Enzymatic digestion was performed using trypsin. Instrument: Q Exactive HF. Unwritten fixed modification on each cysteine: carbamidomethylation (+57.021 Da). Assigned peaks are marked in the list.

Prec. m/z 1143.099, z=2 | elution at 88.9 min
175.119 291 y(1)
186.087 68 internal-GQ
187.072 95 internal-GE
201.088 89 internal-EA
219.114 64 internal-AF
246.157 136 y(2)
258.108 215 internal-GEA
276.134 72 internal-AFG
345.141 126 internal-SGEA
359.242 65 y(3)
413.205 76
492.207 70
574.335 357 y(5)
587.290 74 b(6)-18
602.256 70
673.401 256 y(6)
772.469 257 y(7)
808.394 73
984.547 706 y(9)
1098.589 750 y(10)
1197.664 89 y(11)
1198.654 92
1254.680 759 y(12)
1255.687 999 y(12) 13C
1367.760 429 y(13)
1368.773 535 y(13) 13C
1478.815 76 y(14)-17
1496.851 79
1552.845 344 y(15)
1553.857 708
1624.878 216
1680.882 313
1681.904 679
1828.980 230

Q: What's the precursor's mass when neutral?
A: A neutral mass of 2284.183 Da follows from (m/z − 1.00728) × 2.

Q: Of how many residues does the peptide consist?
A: Number of residues: 23.

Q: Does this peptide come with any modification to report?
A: No.

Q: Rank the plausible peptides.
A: LSGEAFGAGQLGVNPDVVSQIAR [99%]

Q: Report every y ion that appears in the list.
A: y1, y2, y3, y5, y6, y7, y9, y10, y11, y12, y13 and y15.